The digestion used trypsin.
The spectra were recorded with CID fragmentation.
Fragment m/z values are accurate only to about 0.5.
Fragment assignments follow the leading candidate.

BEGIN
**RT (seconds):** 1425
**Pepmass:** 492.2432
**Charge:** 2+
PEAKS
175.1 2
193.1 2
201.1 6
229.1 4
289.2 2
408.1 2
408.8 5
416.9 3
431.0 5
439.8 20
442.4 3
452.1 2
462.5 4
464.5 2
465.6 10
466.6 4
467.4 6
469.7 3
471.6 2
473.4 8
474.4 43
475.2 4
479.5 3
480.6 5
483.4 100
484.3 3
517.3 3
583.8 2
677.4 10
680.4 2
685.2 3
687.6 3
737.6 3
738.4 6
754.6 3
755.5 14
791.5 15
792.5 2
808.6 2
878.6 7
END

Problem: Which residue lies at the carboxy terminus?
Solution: S, serine.

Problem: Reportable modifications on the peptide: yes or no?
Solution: No modifications to list.

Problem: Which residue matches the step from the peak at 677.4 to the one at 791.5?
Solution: The gap equals 114.1 and corresponds to asparagine (N), which has a residue mass of 114.0.

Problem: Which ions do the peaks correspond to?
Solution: y2 +SS 193.1, y5 +PIN 517.3, y7 +TH 755.5, b2 +DI 229.1, b4 +TH 467.4, b6 +PI 677.4, b7 +N 791.5, b8 +S 878.6, b8^2+ 439.8, y2-H2O 175.1, y3-H2O 289.2, y7-NH3 738.4, parent-H2O^2+ 483.4, b7 isotope 792.5

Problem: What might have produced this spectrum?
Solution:
* DITHPINSS | 98%

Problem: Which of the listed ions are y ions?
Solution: y2, y5 and y7.